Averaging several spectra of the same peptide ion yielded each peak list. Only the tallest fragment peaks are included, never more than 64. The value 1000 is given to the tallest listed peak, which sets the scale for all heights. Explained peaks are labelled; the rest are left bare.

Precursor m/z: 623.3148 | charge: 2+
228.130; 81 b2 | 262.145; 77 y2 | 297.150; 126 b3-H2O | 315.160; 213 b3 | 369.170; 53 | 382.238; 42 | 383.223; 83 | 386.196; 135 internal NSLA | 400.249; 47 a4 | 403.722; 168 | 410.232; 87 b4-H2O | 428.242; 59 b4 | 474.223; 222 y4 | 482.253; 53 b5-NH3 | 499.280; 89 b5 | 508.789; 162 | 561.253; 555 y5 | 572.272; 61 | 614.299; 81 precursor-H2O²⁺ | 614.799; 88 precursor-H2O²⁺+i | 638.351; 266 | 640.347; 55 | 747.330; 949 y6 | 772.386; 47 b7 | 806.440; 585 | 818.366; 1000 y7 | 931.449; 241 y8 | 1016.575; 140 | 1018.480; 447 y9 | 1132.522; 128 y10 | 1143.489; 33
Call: INSLAWSPDSR
ID confidence: 0.99
Close rivals: nothing close
PTMs: none | Monoisotopic mass: 1244.6149 Da | Bond coverage: 8 of 10 | Residues whose order the peaks leave open: P8-D9, S10-R11

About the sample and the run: The sample is from Zea mays. The method of fragmentation was CID.